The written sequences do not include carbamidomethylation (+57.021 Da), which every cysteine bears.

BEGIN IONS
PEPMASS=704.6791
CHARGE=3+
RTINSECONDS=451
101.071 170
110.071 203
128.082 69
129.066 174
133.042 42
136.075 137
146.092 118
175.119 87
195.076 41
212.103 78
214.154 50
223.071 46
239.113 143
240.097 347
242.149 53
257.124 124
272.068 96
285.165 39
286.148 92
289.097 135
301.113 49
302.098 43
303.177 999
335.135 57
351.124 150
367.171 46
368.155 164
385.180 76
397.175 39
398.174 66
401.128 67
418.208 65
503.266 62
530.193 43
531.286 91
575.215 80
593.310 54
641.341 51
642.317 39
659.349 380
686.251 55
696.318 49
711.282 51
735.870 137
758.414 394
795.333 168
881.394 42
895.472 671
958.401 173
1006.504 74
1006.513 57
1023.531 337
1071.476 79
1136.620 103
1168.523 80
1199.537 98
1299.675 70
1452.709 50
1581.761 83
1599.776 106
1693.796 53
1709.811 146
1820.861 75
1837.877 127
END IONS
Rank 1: QQQQEGNYLQHVQLDQR (prob. 0.99)
PTMs: none
Formula: C88H138N30O31
Calculated mass: 2111.0144 Da
Error: +0.5 ppm
Backbone bonds with an ion: 14 of 16
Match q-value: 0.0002
Residues the ladder does not order: G6-N7
Peak identities:
101.071 a1
110.071 imm(H)
136.075 imm(Y)
175.119 y1
214.154 int LQ-CO
239.113 b2-H2O
240.097 b2-NH3
242.149 int LQ
257.124 b2
285.165 y2-H2O
286.148 y2-NH3
301.113 int EGN
303.177 y2
335.135 int GNY
367.171 b3-H2O
368.155 b3-NH3
385.180 b3
418.208 y3
503.266 y8-H2O++
531.286 y4
641.341 y5-H2O
642.317 y5-NH3
659.349 y5
735.870 y12++
758.414 y6
795.333 b7-H2O
895.472 y7
958.401 b8-H2O
1006.504 y8-NH3
1023.531 y8
1071.476 b9-H2O
1136.620 y9
1199.537 b10-H2O
1299.675 y10
1452.709 y12-H2O
1581.761 b13
1599.776 y13
1709.811 y14-H2O
1837.877 y15-H2O

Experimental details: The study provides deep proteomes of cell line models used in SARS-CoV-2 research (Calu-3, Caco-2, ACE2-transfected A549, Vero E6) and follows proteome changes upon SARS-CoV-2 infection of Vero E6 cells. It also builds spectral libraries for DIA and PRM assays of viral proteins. Sample details: material: cells. The digest was prepared with trypsin. Instrument used: Orbitrap Fusion Lumos.